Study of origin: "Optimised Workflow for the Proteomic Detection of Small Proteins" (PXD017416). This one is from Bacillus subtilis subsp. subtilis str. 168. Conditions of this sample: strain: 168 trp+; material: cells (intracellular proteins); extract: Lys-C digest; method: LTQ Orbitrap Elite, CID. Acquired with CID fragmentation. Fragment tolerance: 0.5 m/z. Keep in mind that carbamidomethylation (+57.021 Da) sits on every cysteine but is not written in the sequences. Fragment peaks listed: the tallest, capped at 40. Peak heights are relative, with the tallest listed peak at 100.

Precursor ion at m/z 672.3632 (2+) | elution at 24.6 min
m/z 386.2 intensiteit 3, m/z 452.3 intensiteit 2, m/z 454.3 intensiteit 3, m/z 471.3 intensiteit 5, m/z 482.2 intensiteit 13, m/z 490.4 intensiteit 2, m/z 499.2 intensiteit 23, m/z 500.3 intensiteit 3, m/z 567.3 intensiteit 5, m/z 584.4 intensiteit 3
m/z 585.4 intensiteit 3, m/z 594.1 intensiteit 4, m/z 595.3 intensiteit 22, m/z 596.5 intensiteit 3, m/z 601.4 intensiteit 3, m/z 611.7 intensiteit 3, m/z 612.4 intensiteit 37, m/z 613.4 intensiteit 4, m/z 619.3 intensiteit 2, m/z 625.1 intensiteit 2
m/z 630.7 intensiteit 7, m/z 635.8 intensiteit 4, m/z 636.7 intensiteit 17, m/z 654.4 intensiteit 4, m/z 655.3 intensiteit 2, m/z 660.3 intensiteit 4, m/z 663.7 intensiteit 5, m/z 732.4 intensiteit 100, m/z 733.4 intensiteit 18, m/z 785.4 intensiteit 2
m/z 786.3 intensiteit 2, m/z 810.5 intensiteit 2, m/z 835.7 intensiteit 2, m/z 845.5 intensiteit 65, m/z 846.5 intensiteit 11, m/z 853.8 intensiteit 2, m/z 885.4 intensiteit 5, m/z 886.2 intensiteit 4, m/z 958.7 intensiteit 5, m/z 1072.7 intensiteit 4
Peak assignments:
m/z 732.4: y8
m/z 845.5: y9 +I
m/z 958.7: y10 +I
m/z 1072.7: y11 +N
m/z 601.4: y12++ +E
m/z 636.7: y13++ +A
m/z 386.2: b4
m/z 499.2: b5 +I
m/z 612.4: b6 +I
m/z 810.5: b8 +PT
m/z 482.2: b5-NH3
m/z 595.3: b6-NH3
m/z 471.3: a5
m/z 584.4: a6
m/z 500.3: b5 isotope
m/z 596.5: b6-NH3 isotope
m/z 613.4: b6 isotope
m/z 733.4: y8 isotope
m/z 846.5: y9 isotope
Interpretation: AAENIIPTSTGAAK (secure, 99%)
Modified residues: none | Monoisotopic mass: 1342.7092 Da | Mass error: +1.9 ppm | Bonds covered: 7 of 13 | Taxon: Bacillus subtilis | Observed mass: 1342.712 Da | Termini: one end was not made by the enzyme